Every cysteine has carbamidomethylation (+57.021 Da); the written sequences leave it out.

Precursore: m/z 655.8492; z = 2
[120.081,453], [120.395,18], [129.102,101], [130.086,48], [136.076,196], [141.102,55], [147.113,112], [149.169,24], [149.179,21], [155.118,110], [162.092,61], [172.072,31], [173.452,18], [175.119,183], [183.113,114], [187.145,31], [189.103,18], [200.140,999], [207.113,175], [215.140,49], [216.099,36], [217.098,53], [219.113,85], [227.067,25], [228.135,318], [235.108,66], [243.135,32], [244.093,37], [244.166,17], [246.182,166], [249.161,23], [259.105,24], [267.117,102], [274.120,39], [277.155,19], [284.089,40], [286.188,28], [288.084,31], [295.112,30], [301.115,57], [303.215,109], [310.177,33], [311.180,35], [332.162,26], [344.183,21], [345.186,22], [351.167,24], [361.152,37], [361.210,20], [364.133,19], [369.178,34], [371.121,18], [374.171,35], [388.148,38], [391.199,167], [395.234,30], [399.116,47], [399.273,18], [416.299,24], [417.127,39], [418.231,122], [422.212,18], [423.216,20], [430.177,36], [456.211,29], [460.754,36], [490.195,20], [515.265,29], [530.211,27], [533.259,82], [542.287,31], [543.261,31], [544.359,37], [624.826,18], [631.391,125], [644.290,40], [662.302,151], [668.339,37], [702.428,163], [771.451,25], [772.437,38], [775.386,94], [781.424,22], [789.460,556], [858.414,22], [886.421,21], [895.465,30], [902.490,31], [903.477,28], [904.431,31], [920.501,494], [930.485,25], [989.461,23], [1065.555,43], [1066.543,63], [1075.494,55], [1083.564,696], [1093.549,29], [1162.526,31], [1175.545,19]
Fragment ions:
175.119: y1 +R
303.215: y2 +K
416.299: y3 +I
544.359: y4 +Q
631.391: y5 +S
702.428: y6 +A
789.460: y7 +S
395.234: y7^2
920.501: y8 +M
460.754: y8^2
1083.564: y9 +Y
542.287: y9^2
228.135: b2 +NI
391.199: b3 +Y
286.188: y2-17
399.273: y3-17
771.451: y7-18
772.437: y7-17
902.490: y8-18
903.477: y8-17
1065.555: y9-18
1066.543: y9-17
374.171: b3-17
662.302: b6-18
200.140: a2
216.099: internal SQ
249.161: internal IY-28
267.117: internal YM-28
277.155: internal IY
295.112: internal YM
136.076: Y immonium
Peptide call: NIYMSASQIKR
ID confidence: very high
Precursor mass error: +2.0 ppm
Bonds covered: 9 of 10
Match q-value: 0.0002
Protein match: Transcription termination factor Rho (rho, Q8RG42)
Observed mass: 1309.684 Da
Order taken from the database: N1-I2

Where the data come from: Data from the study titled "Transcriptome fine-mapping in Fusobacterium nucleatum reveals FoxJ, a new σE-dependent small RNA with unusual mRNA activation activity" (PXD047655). Sample organism: Fusobacterium nucleatum subsp. nucleatum ATCC 23726. Conditions of this sample: strain: ATCC 23726; material: cells; genome: NZ_CP028109.1. Protease used: trypsin. The instrument in this experiment was Orbitrap Fusion; ions were fragmented by HCD.